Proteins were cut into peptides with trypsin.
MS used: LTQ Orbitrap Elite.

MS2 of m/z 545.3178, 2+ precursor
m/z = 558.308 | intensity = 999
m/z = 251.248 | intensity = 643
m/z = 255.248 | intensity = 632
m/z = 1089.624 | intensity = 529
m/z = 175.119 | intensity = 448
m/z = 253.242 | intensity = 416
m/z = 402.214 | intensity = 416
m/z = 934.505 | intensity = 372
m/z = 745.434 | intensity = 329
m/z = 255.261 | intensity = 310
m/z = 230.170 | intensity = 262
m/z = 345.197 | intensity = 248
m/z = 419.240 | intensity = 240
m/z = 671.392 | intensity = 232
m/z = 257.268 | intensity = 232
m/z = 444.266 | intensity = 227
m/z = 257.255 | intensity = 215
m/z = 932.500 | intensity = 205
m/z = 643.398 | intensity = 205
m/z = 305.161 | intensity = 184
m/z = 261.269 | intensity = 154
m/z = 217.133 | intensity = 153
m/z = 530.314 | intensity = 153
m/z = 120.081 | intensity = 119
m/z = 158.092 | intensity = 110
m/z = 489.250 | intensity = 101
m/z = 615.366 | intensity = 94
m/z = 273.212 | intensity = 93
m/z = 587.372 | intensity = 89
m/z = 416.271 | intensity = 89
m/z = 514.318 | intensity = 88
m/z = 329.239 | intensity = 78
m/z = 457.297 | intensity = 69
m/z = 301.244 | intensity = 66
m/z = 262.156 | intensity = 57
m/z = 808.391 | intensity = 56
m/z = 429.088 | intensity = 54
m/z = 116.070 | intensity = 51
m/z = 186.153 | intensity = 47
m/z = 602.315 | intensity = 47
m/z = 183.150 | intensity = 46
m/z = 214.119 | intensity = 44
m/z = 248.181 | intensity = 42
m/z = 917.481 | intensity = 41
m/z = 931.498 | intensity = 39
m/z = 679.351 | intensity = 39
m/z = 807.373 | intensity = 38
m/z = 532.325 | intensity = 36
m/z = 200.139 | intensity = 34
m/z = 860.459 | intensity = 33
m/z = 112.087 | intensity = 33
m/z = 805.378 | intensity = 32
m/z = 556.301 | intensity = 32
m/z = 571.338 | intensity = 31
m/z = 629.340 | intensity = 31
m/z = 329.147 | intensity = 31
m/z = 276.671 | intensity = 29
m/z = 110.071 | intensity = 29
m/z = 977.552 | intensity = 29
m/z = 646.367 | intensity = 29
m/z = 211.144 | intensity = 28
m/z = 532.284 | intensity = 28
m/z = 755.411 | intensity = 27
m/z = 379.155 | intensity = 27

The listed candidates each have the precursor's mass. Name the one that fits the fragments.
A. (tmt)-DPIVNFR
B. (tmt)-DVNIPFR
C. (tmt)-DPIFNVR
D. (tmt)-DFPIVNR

B fits best. Ion types: b and y; matched: 3 for A, 9 for B, 3 for C and 3 for D.

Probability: 0.98
Annotated peaks: 112.087 is R-NH3 immonium; 120.081 is F immonium; 158.092 is y1-NH3+; 175.119 is y1+; 230.170 is intact tag; 305.161 is y2-NH3+; 345.197 is b1+; 402.214 is y3-NH3+; 416.271 is a2+; 419.240 is y3+; 444.266 is b2+; 530.314 is a3+; 532.325 is y4+; 558.308 is b3+; 629.340 is y5-NH3+; 643.398 is a4+; 646.367 is y5+; 671.392 is b4+; 745.434 is y6+; 1089.624 is precursor+